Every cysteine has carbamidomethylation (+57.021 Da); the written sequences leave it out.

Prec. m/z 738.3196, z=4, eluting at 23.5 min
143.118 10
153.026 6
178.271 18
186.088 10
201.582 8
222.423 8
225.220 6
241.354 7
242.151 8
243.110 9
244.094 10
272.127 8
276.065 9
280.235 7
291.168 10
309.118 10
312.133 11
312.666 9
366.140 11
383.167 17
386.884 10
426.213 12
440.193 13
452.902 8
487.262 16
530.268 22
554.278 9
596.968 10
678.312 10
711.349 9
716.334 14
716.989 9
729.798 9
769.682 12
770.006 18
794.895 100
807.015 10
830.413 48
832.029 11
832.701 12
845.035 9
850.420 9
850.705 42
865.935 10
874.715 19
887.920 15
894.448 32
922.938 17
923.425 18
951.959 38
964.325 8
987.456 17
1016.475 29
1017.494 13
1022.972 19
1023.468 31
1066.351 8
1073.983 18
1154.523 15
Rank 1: GGAGSAGGECDEDGAAPAGRVEEPEHGASPR
Posterior probability: 0.90
Error: -1.7 ppm; Explained intensity: 52%; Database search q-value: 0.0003; Taxon: Mus musculus; Order not fixed by the main ion series: G1-A3, S5-A6, G7-E9, P17-E23, P24-E25, G27-R31
Interpreted peaks: 186.088 b3, 243.110 b4, 244.094 internal-GGE, 276.065 internal-CD, 312.133 b5-H2O, 312.666 y6(2+), 383.167 b6-H2O, 440.193 b7-H2O, 487.262 y5, 530.268 y15(3+), 716.334 y21(3+), 769.682 y22(3+), 794.895 y15(2+), 830.413 y16(2+), 850.420 y8, 850.705 y25(3+), 865.935 y17(2+), 894.448 y18(2+), 951.959 y19(2+), 1016.475 y20(2+), 1073.983 y21(2+)

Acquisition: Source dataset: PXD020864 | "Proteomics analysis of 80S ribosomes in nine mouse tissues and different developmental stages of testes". The sample was prepared from Mus musculus. 80S monosomes isolated; proteins extracted in urea buffer, trypsin digested, desalted on tC18 Sep-Pak; nanoLC (Easy-nLC 1200, PepMap C18 trap and 25 cm analytical column) coupled to Orbitrap Fusion Lumos. Recorded for this sample: material: testis; time: adult; extract: 80S ribosome (monosome) proteins. The peptides result from digestion with trypsin. The instrument was Orbitrap Fusion Lumos, and the fragmentation method was HCD.